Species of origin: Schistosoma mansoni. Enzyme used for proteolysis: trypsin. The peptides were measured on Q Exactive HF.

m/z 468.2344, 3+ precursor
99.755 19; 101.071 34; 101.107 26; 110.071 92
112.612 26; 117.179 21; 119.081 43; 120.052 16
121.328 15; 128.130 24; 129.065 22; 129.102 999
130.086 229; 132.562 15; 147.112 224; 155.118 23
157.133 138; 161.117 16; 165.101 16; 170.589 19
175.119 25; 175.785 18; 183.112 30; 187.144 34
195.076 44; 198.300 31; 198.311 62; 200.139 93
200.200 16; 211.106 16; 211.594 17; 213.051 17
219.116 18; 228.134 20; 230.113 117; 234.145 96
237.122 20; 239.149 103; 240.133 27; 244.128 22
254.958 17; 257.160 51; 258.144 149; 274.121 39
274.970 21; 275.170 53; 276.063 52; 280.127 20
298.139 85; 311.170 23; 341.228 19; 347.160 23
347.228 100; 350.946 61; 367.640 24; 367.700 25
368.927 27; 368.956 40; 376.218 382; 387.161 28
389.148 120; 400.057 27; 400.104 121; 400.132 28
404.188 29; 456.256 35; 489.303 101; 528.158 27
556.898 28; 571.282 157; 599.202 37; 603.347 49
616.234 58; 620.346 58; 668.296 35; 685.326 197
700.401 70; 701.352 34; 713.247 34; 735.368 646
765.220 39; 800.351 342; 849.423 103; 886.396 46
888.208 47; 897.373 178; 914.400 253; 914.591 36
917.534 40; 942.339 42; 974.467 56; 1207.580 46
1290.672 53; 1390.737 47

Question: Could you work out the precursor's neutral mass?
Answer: Computed: 1401.681 Da. Method: (m/z − 1.00728) × 3.

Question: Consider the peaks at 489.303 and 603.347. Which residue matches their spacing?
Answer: They sit 114.044 apart, and that matches asparagine (N) (residue mass 114.043).

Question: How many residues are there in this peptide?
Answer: 12 residues in total.

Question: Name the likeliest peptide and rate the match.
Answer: ALRDDNDNITQK (prob. 99%)

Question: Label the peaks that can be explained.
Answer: {"Imm-Q": 101.071, "Imm-K": 101.107, "y1-H2O": 129.102, "y1-NH3": 130.086, "y1": 147.112, "a2": 157.133, "y2-H2O": 257.160, "y2-NH3": 258.144, "y2": 275.170, "b3": 341.228, "y3": 376.218, "internal-RDD": 387.161, "b4": 456.256, "y4": 489.303, "b5": 571.282, "y5": 603.347, "b6-NH3": 668.296, "b6": 685.326, "y6-NH3": 701.352, "b7": 800.351, "a8": 886.396, "b8-NH3": 897.373, "b8": 914.400}

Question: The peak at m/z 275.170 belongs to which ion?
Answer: m/z 275.170 is due to y2, that is, the last 2 residues (QK), charge 1+.